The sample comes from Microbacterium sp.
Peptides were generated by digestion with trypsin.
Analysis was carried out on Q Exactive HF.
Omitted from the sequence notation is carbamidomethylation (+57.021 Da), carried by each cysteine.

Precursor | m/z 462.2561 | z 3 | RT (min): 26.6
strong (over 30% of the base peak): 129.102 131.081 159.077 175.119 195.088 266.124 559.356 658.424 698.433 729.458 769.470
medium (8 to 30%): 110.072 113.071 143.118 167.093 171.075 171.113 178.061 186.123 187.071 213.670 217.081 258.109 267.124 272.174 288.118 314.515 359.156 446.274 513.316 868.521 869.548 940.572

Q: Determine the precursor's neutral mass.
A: 1383.746 Da, where the mass equals 3 times (m/z − 1.00728).

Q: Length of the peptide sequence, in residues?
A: Residue count: 14.

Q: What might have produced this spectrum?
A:
  ASTDAAVAGKIQPR (99%)

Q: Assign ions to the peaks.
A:
131.081 a2
159.077 b2
175.119 y1
258.109 DAA internal
272.174 y2
288.118 TDA internal
359.156 TDAA internal
513.316 y4
698.433 y6
769.470 y7
Probably mixed in: GHAVIAISR (2+), giving b2 195.088, b3 266.124, y4 446.274, y5 559.356, y6 658.424